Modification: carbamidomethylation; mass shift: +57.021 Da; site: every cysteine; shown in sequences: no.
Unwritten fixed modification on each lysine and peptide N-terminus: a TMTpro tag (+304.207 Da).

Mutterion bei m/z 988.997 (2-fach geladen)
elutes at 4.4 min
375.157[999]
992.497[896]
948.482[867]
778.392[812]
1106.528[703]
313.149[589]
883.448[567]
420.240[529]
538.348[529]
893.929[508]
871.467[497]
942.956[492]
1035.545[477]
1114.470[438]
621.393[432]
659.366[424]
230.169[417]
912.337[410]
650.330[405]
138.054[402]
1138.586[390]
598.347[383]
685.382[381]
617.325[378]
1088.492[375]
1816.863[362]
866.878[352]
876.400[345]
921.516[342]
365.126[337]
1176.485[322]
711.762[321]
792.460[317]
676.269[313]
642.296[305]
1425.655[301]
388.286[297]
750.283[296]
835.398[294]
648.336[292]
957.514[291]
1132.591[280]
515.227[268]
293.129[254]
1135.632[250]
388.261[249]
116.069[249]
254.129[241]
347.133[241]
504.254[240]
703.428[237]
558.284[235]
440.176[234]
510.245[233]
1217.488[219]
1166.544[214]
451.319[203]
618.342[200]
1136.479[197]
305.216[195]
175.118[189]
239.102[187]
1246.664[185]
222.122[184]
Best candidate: DTEQVDNWM(ox)SK
Posterior probability: 0.99
Alternatives: none
Modified residues: oxidation on M9; Formula: C72[13C]14H135N17[15N]4O29S; Monoisotopic mass: 1975.9806 Da; Share of listed intensity explained: 21%; Bond coverage: 7 of 10; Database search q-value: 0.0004; From protein: Spectrin alpha chain, non-erythrocytic 1 (SPTAN1, Q13813); Species: Homo sapiens; Precursor neutral mass: 1975.979 Da
Peak identities:
m/z 305.22: cleaved tag
m/z 420.24: b1
m/z 451.32: y1
m/z 515.23: int VDNW
m/z 538.35: y2
m/z 650.33: b3
m/z 685.38: y3
m/z 778.39: b4
m/z 871.47: y4
m/z 921.52: y5-CH4SO
m/z 1106.53: b7

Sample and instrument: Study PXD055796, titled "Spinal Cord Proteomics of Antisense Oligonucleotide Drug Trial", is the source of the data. The sample analysed here came from Homo sapiens. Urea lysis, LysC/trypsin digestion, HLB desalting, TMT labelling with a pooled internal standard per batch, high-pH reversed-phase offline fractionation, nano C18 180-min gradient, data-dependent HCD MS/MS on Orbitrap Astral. The sample: run type: fraction series; material: spinal cord tissue; extract: high-pH reversed-phase peptide fraction; fraction: 55. The protease here was trypsin. For these measurements the instrument was Orbitrap Astral and fragmentation was done by HCD.